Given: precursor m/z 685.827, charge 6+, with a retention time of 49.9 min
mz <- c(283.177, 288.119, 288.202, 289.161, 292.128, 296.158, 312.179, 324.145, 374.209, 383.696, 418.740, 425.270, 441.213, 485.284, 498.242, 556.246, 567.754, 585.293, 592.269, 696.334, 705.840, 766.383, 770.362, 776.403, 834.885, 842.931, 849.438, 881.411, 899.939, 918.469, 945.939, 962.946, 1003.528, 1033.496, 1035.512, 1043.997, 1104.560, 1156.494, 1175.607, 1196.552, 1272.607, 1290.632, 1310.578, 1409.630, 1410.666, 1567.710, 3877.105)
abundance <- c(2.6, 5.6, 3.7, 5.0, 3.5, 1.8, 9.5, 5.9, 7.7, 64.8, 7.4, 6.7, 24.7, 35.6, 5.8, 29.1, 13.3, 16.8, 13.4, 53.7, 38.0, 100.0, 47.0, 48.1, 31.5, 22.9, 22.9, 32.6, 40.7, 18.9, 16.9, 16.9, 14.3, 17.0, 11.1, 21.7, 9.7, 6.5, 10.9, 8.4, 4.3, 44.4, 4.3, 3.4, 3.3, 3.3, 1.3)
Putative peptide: VSREWAEHSSQLEEQQVPVWHSAVDTNMTGHEHIR, 90%
Formula: C176H265N55O58S
Annotation: y2 at 288.202, y3 at 425.270, b8²⁺ at 498.242, y18³⁺ at 696.334, b12²⁺ at 705.840, b13²⁺ at 770.362, b14²⁺ at 834.885, y7 at 849.438, y16²⁺ at 945.939, b16²⁺ at 962.946, y18²⁺ at 1043.997, y11 at 1310.578, b12 at 1410.666, y14 at 1567.710

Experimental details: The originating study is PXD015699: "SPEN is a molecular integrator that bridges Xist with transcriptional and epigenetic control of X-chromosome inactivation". This one is from Mus musculus. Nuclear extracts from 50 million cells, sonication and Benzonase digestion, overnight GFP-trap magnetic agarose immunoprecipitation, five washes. Sample details: material: nuclear extract; extract: GFP-trap immunoprecipitate. Digest: trypsin. Instrument: Q Exactive HF-X, HCD.